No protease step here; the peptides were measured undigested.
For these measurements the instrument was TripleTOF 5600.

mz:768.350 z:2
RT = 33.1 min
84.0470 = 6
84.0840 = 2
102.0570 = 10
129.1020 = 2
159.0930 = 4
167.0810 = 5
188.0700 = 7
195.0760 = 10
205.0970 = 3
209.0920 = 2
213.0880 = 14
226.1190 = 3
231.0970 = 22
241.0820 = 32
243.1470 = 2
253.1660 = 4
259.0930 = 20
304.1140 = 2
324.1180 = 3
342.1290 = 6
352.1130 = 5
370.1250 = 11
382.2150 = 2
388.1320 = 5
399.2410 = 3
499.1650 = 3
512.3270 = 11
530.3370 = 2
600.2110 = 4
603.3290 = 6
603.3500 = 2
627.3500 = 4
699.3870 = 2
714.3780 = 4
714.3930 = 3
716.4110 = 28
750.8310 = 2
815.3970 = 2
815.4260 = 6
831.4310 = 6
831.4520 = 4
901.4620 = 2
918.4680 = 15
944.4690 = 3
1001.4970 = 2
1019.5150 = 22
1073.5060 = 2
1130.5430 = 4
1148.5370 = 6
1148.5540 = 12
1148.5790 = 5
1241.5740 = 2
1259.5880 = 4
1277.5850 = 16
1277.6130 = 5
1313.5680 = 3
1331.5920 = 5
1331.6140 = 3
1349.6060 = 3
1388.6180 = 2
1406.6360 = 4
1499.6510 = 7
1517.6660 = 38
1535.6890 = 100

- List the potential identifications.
  EEEETSDLRNKW, probability 0.99

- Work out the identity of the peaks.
  159.0930 = W immonium, 205.0970 = y1, 231.0970 = a2, 241.0820 = b2-H2O, 259.0930 = b2, 304.1140 = internal TSD, 370.1250 = b3-H2O, 388.1320 = b3, 499.1650 = b4-H2O, 512.3270 = internal LRNK, 600.2110 = b5-H2O, 603.3290 = y4, 699.3870 = y5-NH3, 716.4110 = y5, 831.4520 = y6, 901.4620 = y7-NH3, 918.4680 = y7, 1001.4970 = y8-H2O, 1019.5150 = y8, 1130.5430 = y9-H2O, 1148.5790 = y9, 1259.5880 = y10-H2O, 1277.6130 = y10, 1331.6140 = b11, 1388.6180 = y11-H2O, 1406.6360 = y11, 1535.6890 = precursor

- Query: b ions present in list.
  b2, b3 and b11.

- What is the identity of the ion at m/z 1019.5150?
  What appears at m/z 1019.5150 is y8, namely the last 8 residues (TSDLRNKW), charge 1+.

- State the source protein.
  Piezo-type mechanosensitive ion channel component 2 (PIEZO2, Q9H5I5), residues 898 to 909.